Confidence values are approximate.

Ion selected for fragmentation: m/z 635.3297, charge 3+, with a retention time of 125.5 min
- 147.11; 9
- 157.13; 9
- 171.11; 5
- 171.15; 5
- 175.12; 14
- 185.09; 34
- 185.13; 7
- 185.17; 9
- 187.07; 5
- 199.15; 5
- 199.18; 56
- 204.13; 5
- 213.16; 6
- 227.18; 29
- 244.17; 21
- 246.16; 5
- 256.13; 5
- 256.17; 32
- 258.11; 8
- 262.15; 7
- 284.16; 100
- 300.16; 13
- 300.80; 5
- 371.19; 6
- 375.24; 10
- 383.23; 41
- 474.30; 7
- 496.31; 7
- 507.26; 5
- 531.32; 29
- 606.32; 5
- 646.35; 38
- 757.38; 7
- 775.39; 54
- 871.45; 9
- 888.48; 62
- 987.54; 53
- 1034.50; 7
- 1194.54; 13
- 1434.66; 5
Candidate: LILADALC(cam)YAH(cam)TFNPK (0.40)
Observed mass: 1902.967 Da
Identified fragments: 147.11 is y1, 199.18 is a2, 227.18 is b2, 244.17 is y2, 606.32 is y5, 871.45 is y7, 1034.50 is y8, 1194.54 is y9

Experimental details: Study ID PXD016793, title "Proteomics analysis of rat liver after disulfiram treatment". Sample source (organism): Rattus norvegicus. Experimental condition: strain: Sprague-Dawley; material: liver; treatment: disulfiram; dose: 100 mg/kg body weight; medium: standard diet; time: 12 weeks. Digest: trypsin. Instrument: Q Exactive, HCD.